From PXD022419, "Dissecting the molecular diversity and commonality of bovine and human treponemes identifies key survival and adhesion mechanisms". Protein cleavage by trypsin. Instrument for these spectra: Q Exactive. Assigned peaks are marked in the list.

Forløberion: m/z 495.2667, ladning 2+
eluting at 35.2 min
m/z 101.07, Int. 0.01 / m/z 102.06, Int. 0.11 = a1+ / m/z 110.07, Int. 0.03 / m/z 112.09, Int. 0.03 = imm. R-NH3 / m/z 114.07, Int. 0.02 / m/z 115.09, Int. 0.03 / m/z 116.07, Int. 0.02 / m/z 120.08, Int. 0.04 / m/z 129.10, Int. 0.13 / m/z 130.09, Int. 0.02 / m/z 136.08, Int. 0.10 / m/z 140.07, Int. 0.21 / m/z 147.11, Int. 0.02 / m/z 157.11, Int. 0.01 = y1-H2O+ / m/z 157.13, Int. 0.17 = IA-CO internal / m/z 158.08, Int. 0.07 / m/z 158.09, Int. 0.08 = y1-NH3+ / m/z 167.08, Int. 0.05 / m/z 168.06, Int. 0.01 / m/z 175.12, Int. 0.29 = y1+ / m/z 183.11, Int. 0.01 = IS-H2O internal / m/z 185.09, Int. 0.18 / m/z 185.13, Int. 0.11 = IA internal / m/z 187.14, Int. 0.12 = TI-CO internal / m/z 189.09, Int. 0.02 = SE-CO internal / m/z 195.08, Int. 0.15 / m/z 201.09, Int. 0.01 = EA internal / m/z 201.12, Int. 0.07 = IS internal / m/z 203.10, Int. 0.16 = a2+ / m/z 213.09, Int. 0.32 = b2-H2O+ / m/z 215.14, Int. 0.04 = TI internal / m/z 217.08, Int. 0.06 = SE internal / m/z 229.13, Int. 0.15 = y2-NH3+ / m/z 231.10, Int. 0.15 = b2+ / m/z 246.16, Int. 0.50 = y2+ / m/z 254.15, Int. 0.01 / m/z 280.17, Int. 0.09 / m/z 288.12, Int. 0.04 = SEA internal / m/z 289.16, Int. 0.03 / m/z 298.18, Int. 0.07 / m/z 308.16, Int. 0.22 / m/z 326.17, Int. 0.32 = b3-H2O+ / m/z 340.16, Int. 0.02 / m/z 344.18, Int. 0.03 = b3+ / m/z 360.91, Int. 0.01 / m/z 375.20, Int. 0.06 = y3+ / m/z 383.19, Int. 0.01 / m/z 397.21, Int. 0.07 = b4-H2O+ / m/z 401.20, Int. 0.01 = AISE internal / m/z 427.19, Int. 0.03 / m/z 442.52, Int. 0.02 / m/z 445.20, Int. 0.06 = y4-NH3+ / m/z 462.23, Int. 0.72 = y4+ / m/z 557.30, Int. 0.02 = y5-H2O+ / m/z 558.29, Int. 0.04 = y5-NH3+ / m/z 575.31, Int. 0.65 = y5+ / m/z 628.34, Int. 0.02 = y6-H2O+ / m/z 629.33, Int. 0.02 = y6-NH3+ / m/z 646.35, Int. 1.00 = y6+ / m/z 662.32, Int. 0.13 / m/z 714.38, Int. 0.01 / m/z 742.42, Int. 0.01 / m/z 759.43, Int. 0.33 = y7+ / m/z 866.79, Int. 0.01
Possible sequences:
* ETIAISEAR - 0.99
PTMs: none; Elemental formula: C41H72N12O16; Calculated monoisotopic mass: 988.5189 Da; Share of listed intensity explained: 77%; Bonds covered: 7 of 8; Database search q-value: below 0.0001; Observed mass: 988.519 Da; Order taken from the database: E1-T2